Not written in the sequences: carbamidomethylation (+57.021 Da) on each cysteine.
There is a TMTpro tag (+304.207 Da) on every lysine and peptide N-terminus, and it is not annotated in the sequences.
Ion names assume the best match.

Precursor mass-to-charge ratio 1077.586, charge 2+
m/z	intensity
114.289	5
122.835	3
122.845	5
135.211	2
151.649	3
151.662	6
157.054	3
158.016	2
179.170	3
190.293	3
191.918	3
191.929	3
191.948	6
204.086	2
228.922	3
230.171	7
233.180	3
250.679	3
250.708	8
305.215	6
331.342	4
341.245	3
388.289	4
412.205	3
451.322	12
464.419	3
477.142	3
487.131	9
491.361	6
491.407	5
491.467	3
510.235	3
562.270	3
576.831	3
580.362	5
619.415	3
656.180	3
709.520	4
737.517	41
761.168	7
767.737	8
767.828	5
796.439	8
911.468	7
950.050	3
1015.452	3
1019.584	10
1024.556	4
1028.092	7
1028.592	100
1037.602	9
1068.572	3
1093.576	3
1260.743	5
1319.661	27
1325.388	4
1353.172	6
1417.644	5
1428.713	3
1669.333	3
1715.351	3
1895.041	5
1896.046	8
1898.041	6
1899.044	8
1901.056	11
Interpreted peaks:
y1: 451.322
y2: 580.362
y4: 796.439
y5: 911.468
y6: 1024.556
y9: 1417.644
b1: 737.517
y7-H3PO4: 1093.576
y9-H3PO4: 1319.661
b6-H3PO4: 1260.743
a1: 709.520
parent-H3PO4++: 1028.592
parent-H2O++: 1068.572
whole tag: 305.215
Candidate peptides:
1. KPES(+79.97)IDSEEK (99%)
Explained intensity: 49%; Bonds covered: 6 of 9; Precursor neutral mass: 2153.157 Da

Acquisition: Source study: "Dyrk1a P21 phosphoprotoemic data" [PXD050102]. Organism of origin: Mus musculus. For digestion, trypsin was used. The fragmentation method was HCD, and the measurements were made on Orbitrap Fusion.